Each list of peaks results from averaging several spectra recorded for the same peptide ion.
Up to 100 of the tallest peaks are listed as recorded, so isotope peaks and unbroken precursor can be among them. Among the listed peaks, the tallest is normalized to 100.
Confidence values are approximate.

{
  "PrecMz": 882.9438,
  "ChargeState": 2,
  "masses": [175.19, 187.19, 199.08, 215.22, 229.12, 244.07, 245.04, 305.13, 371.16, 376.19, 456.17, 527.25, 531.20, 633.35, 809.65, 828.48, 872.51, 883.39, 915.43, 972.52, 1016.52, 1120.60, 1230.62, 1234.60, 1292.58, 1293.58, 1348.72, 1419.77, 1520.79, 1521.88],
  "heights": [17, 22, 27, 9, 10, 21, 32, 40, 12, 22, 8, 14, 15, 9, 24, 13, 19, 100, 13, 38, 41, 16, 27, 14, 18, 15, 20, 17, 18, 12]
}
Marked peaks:
- y3, 305.13
- y4, 376.19
- y8, 828.48
- y9, 915.43
- y10, 972.52
- y12, 1234.60
- y13, 1348.72
- y14, 1419.77
- y15, 1520.79
- y16 2+, 809.65
- b2, 245.04
- b5, 531.20
- b12, 1292.58
- y5-NH3, 456.17
- b12 isotope, 1293.58
- y15 isotope, 1521.88
Top candidate: FPTANDFGSEIIPASAK
Certainty: high
Modifications: none
Formula: C80H121N19O26
Theoretical neutral mass: 1763.8730 Da
Share of listed intensity explained: 48%
Cleavages seen: 11 of 16
Residues the ladder does not order: D6-F7, E10-I12, S15-K17

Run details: Sample from Zea mays. MS/MS fragmentation: HCD. Low-resolution MS/MS; allow 0.5 m/z on fragment masses.